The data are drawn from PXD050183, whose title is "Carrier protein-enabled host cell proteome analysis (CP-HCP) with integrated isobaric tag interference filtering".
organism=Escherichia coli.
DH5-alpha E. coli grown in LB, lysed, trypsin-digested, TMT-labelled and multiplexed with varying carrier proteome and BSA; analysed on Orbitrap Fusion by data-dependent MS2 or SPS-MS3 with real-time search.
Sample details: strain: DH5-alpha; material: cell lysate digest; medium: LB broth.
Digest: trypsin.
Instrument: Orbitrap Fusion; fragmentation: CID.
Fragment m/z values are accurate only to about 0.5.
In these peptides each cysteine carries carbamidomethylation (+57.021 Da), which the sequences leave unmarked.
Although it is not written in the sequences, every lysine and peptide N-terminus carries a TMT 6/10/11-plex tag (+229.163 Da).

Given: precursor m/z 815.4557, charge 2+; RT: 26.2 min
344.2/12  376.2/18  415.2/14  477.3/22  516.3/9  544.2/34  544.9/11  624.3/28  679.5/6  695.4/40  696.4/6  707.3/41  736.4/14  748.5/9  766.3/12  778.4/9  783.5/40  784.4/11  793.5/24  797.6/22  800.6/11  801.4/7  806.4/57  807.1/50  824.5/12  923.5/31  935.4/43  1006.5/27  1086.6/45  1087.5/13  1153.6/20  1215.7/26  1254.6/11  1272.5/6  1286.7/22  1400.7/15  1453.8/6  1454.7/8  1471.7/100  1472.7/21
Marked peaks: [(376.2, "y1"), (477.3, "y2"), (624.3, "y3"), (695.4, "y4"), (824.5, "y5"), (923.5, "y6"), (1086.6, "y7"), (1215.7, "y8"), (1286.7, "y9"), (344.2, "b1"), (415.2, "b2"), (544.2, "b3"), (707.3, "b4"), (935.4, "b6"), (1006.5, "b7"), (1153.6, "b8"), (1254.6, "b9"), (516.3, "a3"), (679.5, "a4"), (778.4, "a5"), (696.4, "y4 13C"), (1087.5, "y7 13C")]
Assignment: NAEYVEAFTK (99%)
Chemical formula: C69[13C]8H118N14[15N]2O22; Monoisotopic mass: 1628.8816 Da; Backbone bonds with an ion: 9 of 9; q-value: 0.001; Protein's organism: Escherichia coli; Observed mass: 1628.897 Da